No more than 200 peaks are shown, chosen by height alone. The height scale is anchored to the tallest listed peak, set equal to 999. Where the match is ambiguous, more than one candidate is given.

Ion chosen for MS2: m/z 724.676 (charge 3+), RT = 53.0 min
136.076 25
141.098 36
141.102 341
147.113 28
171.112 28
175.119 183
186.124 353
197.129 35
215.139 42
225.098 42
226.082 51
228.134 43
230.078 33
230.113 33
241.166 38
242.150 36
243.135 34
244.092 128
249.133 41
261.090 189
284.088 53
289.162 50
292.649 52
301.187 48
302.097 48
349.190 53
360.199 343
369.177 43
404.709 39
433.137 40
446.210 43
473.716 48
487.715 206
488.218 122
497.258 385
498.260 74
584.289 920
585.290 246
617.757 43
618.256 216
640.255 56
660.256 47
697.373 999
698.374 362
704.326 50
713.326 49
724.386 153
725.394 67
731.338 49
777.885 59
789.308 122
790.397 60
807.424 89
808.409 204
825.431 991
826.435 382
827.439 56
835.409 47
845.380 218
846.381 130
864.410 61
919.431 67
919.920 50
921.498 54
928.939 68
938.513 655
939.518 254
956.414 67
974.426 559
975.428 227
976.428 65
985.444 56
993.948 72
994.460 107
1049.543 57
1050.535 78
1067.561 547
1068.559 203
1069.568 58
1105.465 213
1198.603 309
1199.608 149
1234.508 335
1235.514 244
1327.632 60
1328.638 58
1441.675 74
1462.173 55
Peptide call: [Carbamidomethyl]-KMEGDLNEMEIQLSHANR, probability 0.85 / K[Carbamidomethyl]MEGDLNEMEIQLSHANR, probability 0.05
Positional isomers that this scan does not fully resolve.
Formula: C88H146N28O32S2; Monoisotopic mass: 2171.0099 Da; Explained intensity: 89%; Bonds covered: 16 of 17; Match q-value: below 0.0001; Neutral mass: 2171.006 Da; Order taken from the database: M2-E3
Peaks accounted for, assuming the first: 697.373: y6; 825.431: y7; 584.289: y5; 938.513: y8; 974.426: b8; 1067.561: y9; 497.258: y4; 826.435: y7 13C; 698.374: y6 13C; 186.124: b1; 360.199: y3; 1234.508: b10; 1198.603: y10; 939.518: y8 13C; 585.290: y5 13C; 1235.514: b10 13C; 975.428: b8 13C; 845.380: b7; 618.256: b5; 1105.465: b9; 487.715: b8++; 808.409: y7-NH3; 1068.559: y9 13C; 261.090: ME internal; 175.119: y1; 1199.608: y10 13C; 846.381: b7 13C; 244.092: NE internal; 488.218: LNEM internal; 807.424: y7-H2O; 1050.535: y9-NH3; 498.260: y4 13C; 1441.675: y12; 993.948: y17++; 956.414: b8-H2O; 919.431: y16-H2O++; 976.428: b8 13C2; 1327.632: y11; 777.885: y13++; 1069.568: y9 13C2; 1328.638: y11 13C; 1049.543: y9-H2O; 985.444: y17-NH3++; 827.439: y7 13C2; 921.498: y8-NH3; 349.190: y6++; 284.088: EGD-H2O internal; 292.649: y5++; 226.082: NE-H2O internal; 289.162: y2; 919.920: y16-NH3++; 731.338: b6; 713.326: b6-H2O; 302.097: EGD internal; 835.409: y14++; 446.210: b3; 228.134: LN internal; 617.757: b10++; 225.098: SH internal; 215.139: EI-CO internal; 249.133: y4++; 433.137: MEGD internal; 404.709: y7-NH3++; 242.150: IQ internal; 243.135: EI internal

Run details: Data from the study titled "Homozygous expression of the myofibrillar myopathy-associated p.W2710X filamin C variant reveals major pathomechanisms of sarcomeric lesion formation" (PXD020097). Species sampled: Mus musculus. Sample conditions: material: soleus muscle fiber sarcoplasm, laser-microdissected; extract: tryptic digest. Proteins were proteolysed with trypsin. The data come from Q Exactive.